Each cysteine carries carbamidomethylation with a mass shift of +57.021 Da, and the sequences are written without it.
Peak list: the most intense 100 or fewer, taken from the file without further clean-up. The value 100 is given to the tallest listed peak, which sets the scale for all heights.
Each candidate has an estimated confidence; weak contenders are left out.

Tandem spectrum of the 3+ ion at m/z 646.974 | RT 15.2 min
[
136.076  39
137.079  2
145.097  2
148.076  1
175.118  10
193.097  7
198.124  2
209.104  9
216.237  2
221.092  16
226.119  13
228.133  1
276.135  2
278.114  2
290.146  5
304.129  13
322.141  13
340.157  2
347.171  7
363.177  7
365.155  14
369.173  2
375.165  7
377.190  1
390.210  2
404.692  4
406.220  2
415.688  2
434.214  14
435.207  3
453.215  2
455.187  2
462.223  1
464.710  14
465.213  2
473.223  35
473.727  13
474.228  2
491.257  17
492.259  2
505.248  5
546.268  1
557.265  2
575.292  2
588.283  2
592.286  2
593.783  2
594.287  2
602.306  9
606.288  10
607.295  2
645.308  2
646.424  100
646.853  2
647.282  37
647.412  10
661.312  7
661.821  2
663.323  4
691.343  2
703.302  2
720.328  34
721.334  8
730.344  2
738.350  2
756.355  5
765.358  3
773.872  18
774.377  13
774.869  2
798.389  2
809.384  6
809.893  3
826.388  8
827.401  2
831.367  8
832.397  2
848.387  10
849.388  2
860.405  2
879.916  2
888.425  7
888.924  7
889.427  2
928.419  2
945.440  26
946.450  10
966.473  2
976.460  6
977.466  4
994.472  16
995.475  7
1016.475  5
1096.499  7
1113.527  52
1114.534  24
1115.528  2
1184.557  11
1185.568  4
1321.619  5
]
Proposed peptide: YGTAPQHAPAPQNDTSQR
How sure: firm, 99%
Could also be: n/a
PTMs: none; Chemical formula: C81H123N27O29; Calculated monoisotopic mass: 1937.8980 Da; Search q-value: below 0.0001; Taxon: Frankia alni; Neutral mass: 1937.900 Da; Residues whose order the peaks leave open: P5-Q6, S16-Q17
Identified fragments: 175.118 [y1] | 390.210 [y3] | 491.257 [y4] | 606.288 [y5] | 720.328 [y6] | 848.387 [y7] | 945.440 [y8] | 473.223 [y8 2+] | 1016.475 [y9] | 1113.527 [y10] | 557.265 [y10 2+] | 1184.557 [y11] | 1321.619 [y12] | 661.312 [y12 2+] | 773.872 [y14 2+] | 809.384 [y15 2+] | 888.425 [y17 2+] | 221.092 [b2] | 322.141 [b3] | 826.388 [b8] | 462.223 [b9 2+] | 994.472 [b10] | 546.268 [b11 2+] | 703.302 [y6-NH3] | 831.367 [y7-NH3] | 415.688 [y7-H2O 2+] | 928.419 [y8-NH3] | 464.710 [y8-NH3 2+] | 1096.499 [y10-NH3] | 765.358 [y14-NH3 2+] | 879.916 [y17-NH3 2+] | 304.129 [b3-H2O] | 375.165 [b4-H2O] | 369.173 [b7-H2O 2+] | 404.692 [b8-H2O 2+] | 453.215 [b9-H2O 2+] | 976.460 [b10-H2O] | 193.097 [a2] | 798.389 [a8] | 198.124 [int PQ-CO] | 209.104 [int HA] | 226.119 [int PQ] | 363.177 [int PQH] | 377.190 [int HAPA] | 434.214 [int APQH] | 455.187 [int PQND] | 602.306 [int PQHAPA] | 136.076 [immonium Y] | 137.079 [immonium Y iso1] | 465.213 [y8-NH3 2+ iso1] | 473.727 [y8 2+ iso1] | 474.228 [y8 2+ iso2] | 492.259 [y4 iso1] | 607.295 [y5 iso1] | 721.334 [y6 iso1] | 774.377 [y14 2+ iso1] | 849.388 [y7 iso1] | 888.924 [y17 2+ iso1] | 889.427 [y17 2+ iso2] | 946.450 [y8 iso1] | 977.466 [b10-H2O iso1] | 995.475 [b10 iso1] | 1114.534 [y10 iso1] | 1115.528 [y10 iso2] | 1185.568 [y11 iso1]

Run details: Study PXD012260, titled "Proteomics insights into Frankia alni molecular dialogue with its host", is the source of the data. Source species: Frankia alni ACN14a. The sample: strain: ACN14a. The digesting enzyme was trypsin. Run on Q Exactive.